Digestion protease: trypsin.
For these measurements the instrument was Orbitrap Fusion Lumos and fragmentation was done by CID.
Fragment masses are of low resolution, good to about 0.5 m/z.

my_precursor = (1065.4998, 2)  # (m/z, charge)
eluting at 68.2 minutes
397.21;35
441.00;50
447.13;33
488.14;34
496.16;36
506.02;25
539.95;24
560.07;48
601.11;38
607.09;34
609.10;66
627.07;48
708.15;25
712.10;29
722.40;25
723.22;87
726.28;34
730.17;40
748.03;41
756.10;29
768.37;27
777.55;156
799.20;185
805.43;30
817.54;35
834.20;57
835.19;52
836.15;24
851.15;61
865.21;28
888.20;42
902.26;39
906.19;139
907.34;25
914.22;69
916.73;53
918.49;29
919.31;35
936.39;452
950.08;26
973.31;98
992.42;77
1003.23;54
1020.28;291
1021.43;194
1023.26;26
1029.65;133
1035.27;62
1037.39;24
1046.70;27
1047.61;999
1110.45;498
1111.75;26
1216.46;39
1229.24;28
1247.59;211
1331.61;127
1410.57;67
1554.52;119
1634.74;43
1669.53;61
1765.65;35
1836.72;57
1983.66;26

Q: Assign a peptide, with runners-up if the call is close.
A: AILYDGSYHPVDSSEMAFK
Conf.: 99%

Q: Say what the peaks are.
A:
| m/z | ion |
|---|---|
| 496.16 | y4 |
| 607.09 | y5-H2O |
| 712.10 | y6 |
| 777.55 | y14 2+ |
| 799.20 | y7 |
| 865.21 | b8-H2O |
| 914.22 | y8 |
| 916.73 | y16 2+ |
| 973.31 | y17 2+ |
| 1020.28 | b9 |
| 1021.43 | b9 iso1 |
| 1029.65 | y18 2+ |
| 1110.45 | y10 |
| 1216.46 | b11 |
| 1247.59 | y11 |
| 1331.61 | b12 |
| 1410.57 | y12 |
| 1554.52 | y14 |
| 1634.74 | b15 |
| 1669.53 | y15 |
| 1765.65 | b16 |
| 1836.72 | b17 |
| 1983.66 | b18 |